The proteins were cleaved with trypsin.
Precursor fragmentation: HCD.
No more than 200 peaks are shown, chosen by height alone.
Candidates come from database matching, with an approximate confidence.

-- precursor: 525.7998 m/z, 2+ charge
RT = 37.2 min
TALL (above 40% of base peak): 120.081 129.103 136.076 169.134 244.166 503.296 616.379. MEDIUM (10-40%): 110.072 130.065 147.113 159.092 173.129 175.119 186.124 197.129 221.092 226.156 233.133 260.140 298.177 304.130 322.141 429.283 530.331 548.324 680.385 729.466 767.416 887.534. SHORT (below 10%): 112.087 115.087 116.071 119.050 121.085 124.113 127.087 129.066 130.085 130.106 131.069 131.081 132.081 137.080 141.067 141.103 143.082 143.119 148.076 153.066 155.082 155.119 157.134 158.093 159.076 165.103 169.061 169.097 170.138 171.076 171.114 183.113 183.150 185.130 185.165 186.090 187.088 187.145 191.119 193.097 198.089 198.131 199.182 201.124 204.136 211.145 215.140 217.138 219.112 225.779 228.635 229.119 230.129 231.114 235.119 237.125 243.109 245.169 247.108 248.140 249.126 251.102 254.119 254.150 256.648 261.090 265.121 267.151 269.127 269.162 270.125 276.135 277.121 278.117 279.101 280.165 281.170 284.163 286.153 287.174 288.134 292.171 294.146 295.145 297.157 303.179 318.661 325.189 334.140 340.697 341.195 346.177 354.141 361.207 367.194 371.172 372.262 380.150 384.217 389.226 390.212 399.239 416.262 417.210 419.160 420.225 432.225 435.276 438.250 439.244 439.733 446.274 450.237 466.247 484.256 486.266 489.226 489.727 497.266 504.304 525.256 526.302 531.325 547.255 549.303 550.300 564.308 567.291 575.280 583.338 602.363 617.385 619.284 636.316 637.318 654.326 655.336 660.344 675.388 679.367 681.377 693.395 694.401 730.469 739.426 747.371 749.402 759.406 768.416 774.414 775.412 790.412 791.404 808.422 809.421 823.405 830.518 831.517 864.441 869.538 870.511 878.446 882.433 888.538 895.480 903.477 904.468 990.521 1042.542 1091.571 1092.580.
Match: YGTLISLQR
Conf.: 0.99
Monoisotopic mass: 1049.5869 Da
Mass error: -1.8 ppm
Explained intensity: 28%
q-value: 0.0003
Measured neutral mass: 1049.585 Da
What each peak is:
Imm-R-NH3	112.09
Imm-Y	136.08
Imm-Y isotope	137.08
y1-NH3	158.09
y1	175.12
a2	193.10
b2	221.09
y2-NH3	286.15
a3	294.15
y2	303.18
b3-H2O	304.13
b3	322.14
y3-NH3	399.24
y3	416.26
b4-H2O	417.21
y4-NH3	486.27
y4	503.30
y5	616.38
y5 isotope	617.39
y6	729.47
y6 isotope	730.47
y7	830.52
y7 isotope	831.52
y8-NH3	870.51
y8	887.53
y8 isotope	888.54